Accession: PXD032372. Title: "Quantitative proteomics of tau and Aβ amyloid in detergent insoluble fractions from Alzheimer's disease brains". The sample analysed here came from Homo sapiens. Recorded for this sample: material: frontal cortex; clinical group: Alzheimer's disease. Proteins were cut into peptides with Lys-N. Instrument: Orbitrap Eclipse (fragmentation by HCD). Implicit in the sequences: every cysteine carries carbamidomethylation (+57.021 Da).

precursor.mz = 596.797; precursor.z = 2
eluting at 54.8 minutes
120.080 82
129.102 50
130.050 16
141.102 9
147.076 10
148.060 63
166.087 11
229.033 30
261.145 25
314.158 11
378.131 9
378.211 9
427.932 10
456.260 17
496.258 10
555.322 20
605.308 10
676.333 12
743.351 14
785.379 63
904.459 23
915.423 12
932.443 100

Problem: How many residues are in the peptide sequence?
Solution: It has 11 residues.

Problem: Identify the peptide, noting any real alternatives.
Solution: KAGQAVDDFIE [0.99]

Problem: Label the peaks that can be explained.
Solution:
mz,ion
148.060,y1+
261.145,y2+
456.260,b5+
555.322,b6+
785.379,b8+
932.443,b9+
130.050,y1-H2O+
915.423,b9-NH3+
378.131,int DDF
120.080,imm. F

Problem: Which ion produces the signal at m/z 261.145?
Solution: The peak at m/z 261.145 is the ion y2+, which here means the last 2 residues (IE), charge 1+.

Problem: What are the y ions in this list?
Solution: y1 and y2.

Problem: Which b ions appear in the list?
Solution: b5, b6, b8 and b9.